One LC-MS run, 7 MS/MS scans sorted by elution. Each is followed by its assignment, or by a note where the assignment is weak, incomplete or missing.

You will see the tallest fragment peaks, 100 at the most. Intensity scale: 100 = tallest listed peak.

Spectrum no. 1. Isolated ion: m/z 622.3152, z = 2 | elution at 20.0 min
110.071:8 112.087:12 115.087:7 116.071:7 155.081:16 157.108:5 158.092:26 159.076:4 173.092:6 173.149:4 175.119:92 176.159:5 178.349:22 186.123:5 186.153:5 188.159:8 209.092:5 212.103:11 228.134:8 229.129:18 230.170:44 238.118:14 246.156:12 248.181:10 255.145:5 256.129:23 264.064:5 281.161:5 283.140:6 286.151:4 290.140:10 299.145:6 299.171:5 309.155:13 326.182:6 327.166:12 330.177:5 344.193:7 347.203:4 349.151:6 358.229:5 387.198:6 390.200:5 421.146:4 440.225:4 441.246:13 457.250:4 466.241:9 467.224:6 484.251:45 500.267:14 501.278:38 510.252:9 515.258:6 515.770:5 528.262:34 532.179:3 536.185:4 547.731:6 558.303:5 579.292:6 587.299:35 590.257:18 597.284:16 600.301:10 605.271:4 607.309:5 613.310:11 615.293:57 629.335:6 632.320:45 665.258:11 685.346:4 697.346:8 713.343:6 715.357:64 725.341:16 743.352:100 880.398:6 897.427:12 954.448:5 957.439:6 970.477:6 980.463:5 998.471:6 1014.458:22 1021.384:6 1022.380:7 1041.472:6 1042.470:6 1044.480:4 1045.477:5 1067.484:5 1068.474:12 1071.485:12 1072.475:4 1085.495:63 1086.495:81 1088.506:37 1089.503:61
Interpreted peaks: 175.119 is y1 +R; 246.156 is y2 +A; 347.203 is y3 +T; 501.278 is y5 +PG; 629.335 is y6 +Q; 957.439 is y10; 528.262 is b4; 615.293 is b5 +S; 743.352 is b6 +Q; 897.427 is b8 +PG; 998.471 is b9 +T; 157.108 is y1-H2O; 158.092 is y1-NH3; 229.129 is y2-NH3; 330.177 is y3-NH3; 387.198 is y4-NH3; 484.251 is y5-NH3; 510.252 is b4-H2O; 597.284 is b5-H2O; 725.341 is b6-H2O; 880.398 is b8-NH3; 980.463 is b9-H2O; 500.267 is a4; 587.299 is a5; 715.357 is a6; 970.477 is a9; 613.310 is prec-H2O 2+; 238.118 is internal-PGT-H2O; 256.129 is internal-PGT; 283.140 is internal-QPG; 327.166 is internal-PGTA; 112.087 is R-NH3 immonium; 230.170 is cleaved tag
What it could be:
  [+229.1629]-GN[-17.0265]GSSQPGTAR - 70%
  another sequence or form - 30%

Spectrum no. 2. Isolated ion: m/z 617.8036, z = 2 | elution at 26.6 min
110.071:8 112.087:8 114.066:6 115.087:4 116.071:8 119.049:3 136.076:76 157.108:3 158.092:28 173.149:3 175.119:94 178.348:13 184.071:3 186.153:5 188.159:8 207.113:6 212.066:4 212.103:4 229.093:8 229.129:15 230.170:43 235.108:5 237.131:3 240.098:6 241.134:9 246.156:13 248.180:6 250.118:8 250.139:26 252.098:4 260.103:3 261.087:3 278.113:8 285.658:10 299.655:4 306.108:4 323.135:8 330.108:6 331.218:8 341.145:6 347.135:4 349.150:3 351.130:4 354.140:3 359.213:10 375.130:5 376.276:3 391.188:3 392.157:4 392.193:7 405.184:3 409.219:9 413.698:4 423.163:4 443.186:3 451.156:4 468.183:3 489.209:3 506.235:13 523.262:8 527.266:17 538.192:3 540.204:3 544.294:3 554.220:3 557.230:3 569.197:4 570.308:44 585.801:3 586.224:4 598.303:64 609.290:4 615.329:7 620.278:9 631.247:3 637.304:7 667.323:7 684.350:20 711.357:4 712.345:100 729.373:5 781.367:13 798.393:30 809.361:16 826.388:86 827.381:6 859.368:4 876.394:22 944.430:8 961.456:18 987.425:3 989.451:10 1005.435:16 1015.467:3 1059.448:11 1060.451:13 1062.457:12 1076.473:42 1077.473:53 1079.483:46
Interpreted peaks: 175.119 is y1 +R; 246.156 is y2 +A; 409.219 is y3 +Y; 523.262 is y4 +N; 637.304 is y5 +N; 876.394 is y8 +D[-18.0106]AA; 359.213 is b1 +[+229.1629]-E; 527.266 is b3 +D[-18.0106]A; 598.303 is b4 +A; 712.345 is b5 +N; 826.388 is b6 +N; 989.451 is b7 +Y; 157.108 is y1-H2O; 158.092 is y1-NH3; 229.129 is y2-NH3; 392.193 is y3-NH3; 506.235 is y4-NH3; 620.278 is y5-NH3; 859.368 is y8-NH3; 809.361 is b6-NH3; 331.218 is a1; 570.308 is a4; 684.350 is a5; 798.393 is a6; 961.456 is a7; 609.290 is prec-NH3 2+; 207.113 is internal-YA-CO; 229.093 is internal-NN; 235.108 is internal-YA; 240.098 is internal-D[-18.0106]AA; 250.118 is internal-NY-CO; 278.113 is internal-NY; 349.150 is internal-NYA; 354.140 is internal-D[-18.0106]AAN; 392.157 is internal-NNY; 112.087 is R-NH3 immonium; 136.076 is Y immonium; 230.170 is cleaved tag
What it could be:
  [+229.1629]-ED[-18.0106]AANNYAR - 85%
  another sequence or form - 15%
Modified residues: a TMT 6/10/11-plex tag on the N-terminus and dehydration on D2; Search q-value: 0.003

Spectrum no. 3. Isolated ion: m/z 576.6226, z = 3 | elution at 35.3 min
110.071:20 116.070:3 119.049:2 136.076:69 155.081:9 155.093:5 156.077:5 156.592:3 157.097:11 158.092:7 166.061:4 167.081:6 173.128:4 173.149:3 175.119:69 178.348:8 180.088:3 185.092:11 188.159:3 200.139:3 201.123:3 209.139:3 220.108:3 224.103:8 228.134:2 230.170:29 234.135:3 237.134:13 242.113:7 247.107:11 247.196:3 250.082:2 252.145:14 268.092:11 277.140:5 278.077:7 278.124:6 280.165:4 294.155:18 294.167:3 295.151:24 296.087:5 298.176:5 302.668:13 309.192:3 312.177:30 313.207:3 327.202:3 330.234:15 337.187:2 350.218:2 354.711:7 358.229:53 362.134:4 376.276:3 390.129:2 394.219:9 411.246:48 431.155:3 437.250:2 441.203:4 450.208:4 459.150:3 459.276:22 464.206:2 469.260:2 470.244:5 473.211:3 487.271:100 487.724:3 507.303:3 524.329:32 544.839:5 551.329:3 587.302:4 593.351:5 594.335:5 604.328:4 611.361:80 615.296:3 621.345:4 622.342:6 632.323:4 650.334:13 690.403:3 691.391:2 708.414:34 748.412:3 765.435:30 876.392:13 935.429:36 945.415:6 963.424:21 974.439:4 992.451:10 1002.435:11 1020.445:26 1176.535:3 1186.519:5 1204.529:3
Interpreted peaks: 175.119 is y1 +R; 312.177 is y2 +H; 156.592 is y2 2+; 411.246 is y3 +V; 524.329 is y4 +I; 611.361 is y5 +S; 708.414 is y6 +P; 354.711 is y6 2+; 765.435 is y7 +G; 358.229 is b1 +[+229.1629]-Q; 487.271 is b2 +E; 650.334 is b3 +Y; 876.392 is b5 +D[-18.0106]E; 963.424 is b6 +S; 1020.445 is b7 +G; 1204.529 is b9 +PS; 158.092 is y1-NH3; 294.167 is y2-H2O; 295.151 is y2-NH3; 394.219 is y3-NH3; 507.303 is y4-NH3; 593.351 is y5-H2O; 594.335 is y5-NH3; 690.403 is y6-H2O; 691.391 is y6-NH3; 748.412 is y7-NH3; 469.260 is b2-H2O; 470.244 is b2-NH3; 632.323 is b3-H2O; 945.415 is b6-H2O; 1002.435 is b7-H2O; 1186.519 is b9-H2O; 330.234 is a1; 459.276 is a2; 622.342 is a3; 935.429 is a6; 992.451 is a7; 1176.535 is a9; 155.081 is internal-GP; 157.097 is internal-PS-CO; 167.081 is internal-PS-H2O; 173.128 is internal-SI-CO; 185.092 is internal-PS; 201.123 is internal-SI; 209.139 is internal-VH-CO; 224.103 is internal-SGP-H2O; 237.134 is internal-VH; 242.113 is internal-SGP; 280.165 is internal-PSI-H2O; 298.176 is internal-PSI; 350.218 is internal-IVH; 390.129 is internal-EYD[-18.0106]; 437.250 is internal-SIVH; 110.071 is H immonium; 136.076 is Y immonium; 230.170 is cleaved tag
What it could be:
  [+229.1629]-QEYD[-18.0106]ESGPSIVHR - 80%
  [+229.1629]-QEYDE[-18.0106]SGPSIVHR - 5%
The doubt is over which residue is modified.

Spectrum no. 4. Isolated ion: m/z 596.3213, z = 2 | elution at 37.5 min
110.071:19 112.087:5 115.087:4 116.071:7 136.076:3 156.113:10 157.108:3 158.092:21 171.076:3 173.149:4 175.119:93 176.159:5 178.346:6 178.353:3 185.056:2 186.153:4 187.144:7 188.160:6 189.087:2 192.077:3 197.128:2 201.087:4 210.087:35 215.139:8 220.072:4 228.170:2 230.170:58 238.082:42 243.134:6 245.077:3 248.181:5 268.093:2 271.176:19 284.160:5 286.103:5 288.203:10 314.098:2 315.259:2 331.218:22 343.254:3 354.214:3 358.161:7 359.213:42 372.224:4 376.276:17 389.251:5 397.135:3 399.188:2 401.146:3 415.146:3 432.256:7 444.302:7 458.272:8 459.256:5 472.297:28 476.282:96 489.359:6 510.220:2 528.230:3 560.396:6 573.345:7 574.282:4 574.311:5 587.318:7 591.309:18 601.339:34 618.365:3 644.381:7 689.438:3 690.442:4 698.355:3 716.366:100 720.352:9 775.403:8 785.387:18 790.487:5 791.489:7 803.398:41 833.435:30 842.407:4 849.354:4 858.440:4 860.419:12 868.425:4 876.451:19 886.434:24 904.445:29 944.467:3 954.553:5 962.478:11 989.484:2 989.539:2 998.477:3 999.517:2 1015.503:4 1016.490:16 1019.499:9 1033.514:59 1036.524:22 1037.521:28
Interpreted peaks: 175.119 is y1 +R; 288.203 is y2 +L; 389.251 is y3 +T; 476.282 is y4 +S; 591.309 is y5 +D; 720.352 is y6 +E; 833.435 is y7 +L; 359.213 is b1 +[+229.1629]-E; 472.297 is b2 +L; 601.339 is b3 +E; 716.366 is b4 +D; 803.398 is b5 +S; 904.445 is b6 +T; 157.108 is y1-H2O; 158.092 is y1-NH3; 271.176 is y2-NH3; 372.224 is y3-NH3; 458.272 is y4-H2O; 459.256 is y4-NH3; 574.282 is y5-NH3; 698.355 is b4-H2O; 785.387 is b5-H2O; 886.434 is b6-H2O; 999.517 is b7-H2O; 331.218 is a1; 444.302 is a2; 573.345 is a3; 775.403 is a5; 876.451 is a6; 587.318 is prec-H2O 2+; 171.076 is internal-ST-H2O; 187.144 is internal-TL-CO; 189.087 is internal-ST; 197.128 is internal-TL-H2O; 215.139 is internal-TL; 243.134 is internal-LE; 245.077 is internal-ED; 358.161 is internal-LED; 112.087 is R-NH3 immonium; 230.170 is cleaved tag
What it could be:
  [+229.1629]-ELEDSTLR - 99%
Modified residues: a TMT 6/10/11-plex tag on the N-terminus; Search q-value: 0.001

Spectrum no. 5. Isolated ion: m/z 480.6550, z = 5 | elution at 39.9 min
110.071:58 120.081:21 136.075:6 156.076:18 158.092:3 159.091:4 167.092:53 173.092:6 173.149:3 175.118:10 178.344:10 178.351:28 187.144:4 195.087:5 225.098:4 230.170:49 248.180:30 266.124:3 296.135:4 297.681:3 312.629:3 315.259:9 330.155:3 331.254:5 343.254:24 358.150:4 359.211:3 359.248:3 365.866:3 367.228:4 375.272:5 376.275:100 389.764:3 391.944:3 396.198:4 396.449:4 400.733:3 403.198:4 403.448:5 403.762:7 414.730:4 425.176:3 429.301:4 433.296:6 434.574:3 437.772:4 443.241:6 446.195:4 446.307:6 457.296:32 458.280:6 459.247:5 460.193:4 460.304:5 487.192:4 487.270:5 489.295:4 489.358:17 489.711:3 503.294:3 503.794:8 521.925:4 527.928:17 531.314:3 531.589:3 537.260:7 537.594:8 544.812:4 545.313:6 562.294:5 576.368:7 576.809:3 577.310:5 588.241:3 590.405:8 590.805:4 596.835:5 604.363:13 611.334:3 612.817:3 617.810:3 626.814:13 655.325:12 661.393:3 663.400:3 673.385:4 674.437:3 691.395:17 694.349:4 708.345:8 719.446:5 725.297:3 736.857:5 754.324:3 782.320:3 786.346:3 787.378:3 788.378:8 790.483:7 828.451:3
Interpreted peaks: 376.275 is y1 +K[+229.1629]; 489.358 is y2 +I; 590.405 is y3 +T; 719.446 is y4 +E; 790.483 is y5 +A; 343.254 is b1 +[+229.1629]-L; 457.296 is b2 +N; 604.363 is b3 +F; 691.395 is b4 +S; 828.451 is b5 +H; 414.730 is b5 2+; 443.241 is b6 2+ +G; 562.294 is b8 2+ +TH; 626.814 is b9 2+ +E; 708.345 is b10 2+ +Y; 537.260 is b11 3+ +H[+57.0215]; 359.248 is y1-NH3; 673.385 is b4-H2O; 617.810 is b9-H2O 2+; 315.259 is a1; 429.301 is a2; 576.368 is a3; 663.400 is a4; 167.092 is internal-HG-CO; 195.087 is internal-HG; 225.098 is internal-SH; 266.124 is internal-H[+57.0215]A; 296.135 is internal-HGT; 330.155 is internal-YH[+57.0215]-CO; 358.150 is internal-YH[+57.0215]; 425.176 is internal-GTHE; 487.192 is internal-EYH[+57.0215]; 110.071 is H immonium; 120.081 is F immonium; 136.075 is Y immonium; 230.170 is cleaved tag; 537.594 is b11 3+ iso1
What it could be:
  [+229.1629]-LNFSHGTHEYH[+57.0215]AETIK[+229.1629] - 45%
  [+229.1629]-LNFSHGTH[+57.0215]EYHAETIK[+229.1629] - 25%
  another sequence or form - 30%
The doubt is over which residue is modified.

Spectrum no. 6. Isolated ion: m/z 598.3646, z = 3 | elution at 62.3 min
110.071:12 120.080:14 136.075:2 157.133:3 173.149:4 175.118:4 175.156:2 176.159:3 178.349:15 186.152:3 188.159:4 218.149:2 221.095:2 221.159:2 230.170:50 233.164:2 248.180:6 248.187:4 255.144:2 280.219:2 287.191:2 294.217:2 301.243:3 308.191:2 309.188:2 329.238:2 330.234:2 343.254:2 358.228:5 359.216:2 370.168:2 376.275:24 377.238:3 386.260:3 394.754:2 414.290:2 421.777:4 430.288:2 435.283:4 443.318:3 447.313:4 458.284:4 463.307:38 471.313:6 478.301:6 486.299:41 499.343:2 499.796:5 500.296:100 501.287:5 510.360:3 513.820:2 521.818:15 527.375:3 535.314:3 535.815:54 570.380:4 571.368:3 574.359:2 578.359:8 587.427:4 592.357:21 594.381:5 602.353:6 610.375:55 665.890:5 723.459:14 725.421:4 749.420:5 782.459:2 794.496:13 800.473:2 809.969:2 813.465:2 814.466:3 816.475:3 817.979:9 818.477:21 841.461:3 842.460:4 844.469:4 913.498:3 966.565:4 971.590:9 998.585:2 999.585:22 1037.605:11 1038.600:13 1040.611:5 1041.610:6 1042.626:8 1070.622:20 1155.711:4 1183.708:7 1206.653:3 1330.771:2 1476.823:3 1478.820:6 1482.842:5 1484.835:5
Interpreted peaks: 376.275 is y1 +K[+229.1629]; 463.307 is y2 +S; 610.375 is y3 +F; 723.459 is y4 +I; 794.496 is y5 +A; 1206.653 is y9; 587.427 is b1 +[+229.1629]-K[+229.1629]; 294.217 is b1 2+; 999.585 is b5; 500.296 is b5 2+; 1070.622 is b6 +A; 535.815 is b6 2+; 1183.708 is b7 +I; 592.357 is b7 2+; 1330.771 is b8 +F; 665.890 is b8 2+; 377.238 is b3-H2O 2+; 971.590 is a5; 1042.626 is a6; 1155.711 is a7; 120.080 is F immonium; 230.170 is cleaved tag
What it could be:
  [+229.1629]-K[+229.1629]SD[-18.0106]VEAIFSK[+229.1629] - 70%
  [+229.1629]-K[+229.1629]S[-18.0106]DVEAIFSK[+229.1629] - 15%
  another sequence or form - 15%
The doubt is over which residue is modified.

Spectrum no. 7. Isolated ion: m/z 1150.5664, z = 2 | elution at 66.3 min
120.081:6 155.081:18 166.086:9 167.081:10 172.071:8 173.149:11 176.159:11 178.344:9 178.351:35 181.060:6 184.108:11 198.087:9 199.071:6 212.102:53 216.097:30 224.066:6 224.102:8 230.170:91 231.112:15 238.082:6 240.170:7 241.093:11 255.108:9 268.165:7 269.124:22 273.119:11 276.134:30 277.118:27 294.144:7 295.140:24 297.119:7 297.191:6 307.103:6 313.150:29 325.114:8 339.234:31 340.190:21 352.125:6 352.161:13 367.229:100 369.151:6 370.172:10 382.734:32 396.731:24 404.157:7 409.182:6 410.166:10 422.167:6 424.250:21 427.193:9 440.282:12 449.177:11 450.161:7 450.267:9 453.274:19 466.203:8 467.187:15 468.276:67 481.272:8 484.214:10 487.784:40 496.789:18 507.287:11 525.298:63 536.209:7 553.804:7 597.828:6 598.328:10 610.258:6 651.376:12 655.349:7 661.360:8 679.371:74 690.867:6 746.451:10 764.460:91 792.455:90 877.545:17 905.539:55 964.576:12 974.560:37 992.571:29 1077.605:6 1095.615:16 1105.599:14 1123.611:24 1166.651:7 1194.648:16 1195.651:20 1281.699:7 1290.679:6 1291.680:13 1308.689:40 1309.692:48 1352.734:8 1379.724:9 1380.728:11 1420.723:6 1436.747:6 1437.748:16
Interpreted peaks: 166.086 is y1 +F; 294.144 is y2 +Q; 367.229 is b1 +[+229.1629]-H; 468.276 is b2 +T; 525.298 is b3 +G; 679.371 is b5 +PG; 792.455 is b6 +I; 905.539 is b7 +L; 992.571 is b8 +S; 1123.611 is b9 +M; 1194.648 is b10 +A; 597.828 is b10 2+; 1308.689 is b11 +N; 1379.724 is b12 +A; 1436.747 is b13 +G; 276.134 is y2-H2O; 277.118 is y2-NH3; 450.267 is b2-H2O; 507.287 is b3-H2O; 661.360 is b5-H2O; 974.560 is b8-H2O; 1105.599 is b9-H2O; 1290.679 is b11-H2O; 339.234 is a1; 440.282 is a2; 651.376 is a5; 764.460 is a6; 877.545 is a7; 964.576 is a8; 1095.615 is a9; 1166.651 is a10; 212.102 is internal-GPG; 255.108 is internal-TNG-H2O; 268.165 is internal-PGI; 269.124 is internal-GPN; 273.119 is internal-TNG; 295.140 is internal-PNT-H2O; 313.150 is internal-PNT; 370.172 is internal-GPNT; 404.157 is internal-SMAN; 427.193 is internal-PNTN; 484.214 is internal-PNTNG; 120.081 is F immonium; 230.170 is cleaved tag; 1195.651 is b10 iso1; 1309.692 is b11 iso1; 1380.728 is b12 iso1
What it could be:
  [+229.1629]-HTGPGILSMANAGPNTNGSQF - 99%
Modified residues: a TMT 6/10/11-plex tag on the N-terminus; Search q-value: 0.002

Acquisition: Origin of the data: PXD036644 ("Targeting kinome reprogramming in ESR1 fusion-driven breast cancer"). Organisms in this study: Homo sapiens and Mus musculus. Cryo-pulverized tumors lysed in 8M urea, LysC/trypsin digested, TMT11 labelled, high-pH RP fractionated (96 to 25 fractions); Fe-NTA phosphopeptide enrichment; Easy-nLC 1200 with Orbitrap Fusion Lumos, HCD. Experimental condition: material: patient-derived xenograft tumor; clinical group: ER-positive breast cancer; fraction: 05. The sample was digested using trypsin. Precursor fragmentation: HCD.